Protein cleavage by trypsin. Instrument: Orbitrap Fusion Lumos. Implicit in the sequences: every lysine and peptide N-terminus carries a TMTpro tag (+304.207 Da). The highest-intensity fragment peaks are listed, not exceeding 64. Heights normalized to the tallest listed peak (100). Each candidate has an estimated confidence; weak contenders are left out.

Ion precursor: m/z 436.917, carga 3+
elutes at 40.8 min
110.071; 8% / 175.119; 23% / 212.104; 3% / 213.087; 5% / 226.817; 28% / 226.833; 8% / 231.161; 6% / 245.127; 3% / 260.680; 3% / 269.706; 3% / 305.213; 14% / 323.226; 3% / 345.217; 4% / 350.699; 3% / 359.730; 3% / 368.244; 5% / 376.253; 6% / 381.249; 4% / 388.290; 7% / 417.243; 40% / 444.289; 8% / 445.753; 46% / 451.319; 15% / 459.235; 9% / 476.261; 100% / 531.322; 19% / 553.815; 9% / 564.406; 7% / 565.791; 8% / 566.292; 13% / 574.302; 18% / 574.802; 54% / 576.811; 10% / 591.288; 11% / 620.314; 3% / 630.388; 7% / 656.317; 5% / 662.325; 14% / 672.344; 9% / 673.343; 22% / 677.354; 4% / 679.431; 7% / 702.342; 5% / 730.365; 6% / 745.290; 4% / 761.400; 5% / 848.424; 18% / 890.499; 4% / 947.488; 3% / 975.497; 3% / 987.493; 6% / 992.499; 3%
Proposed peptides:
1. RSVADGPFR, 99%
Calculated monoisotopic mass: 1307.7271 Da; Explained intensity: 51%; Cleavages seen: 7 of 8; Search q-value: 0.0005; Residues the ladder does not order: P7-F8
Marked peaks:
- y1, 175.119
- y4, 476.261
- y5, 591.288
- y6, 662.325
- y7, 761.400
- y8, 848.424
- b1(2+), 231.161
- b4(2+), 359.730
- b5(2+), 417.243
- b6, 890.499
- b6(2+), 445.753
- y4-NH3, 459.235
- b2-NH3, 531.322
- b3-NH3, 630.388
- int. PF, 245.127
- tag ion, 305.213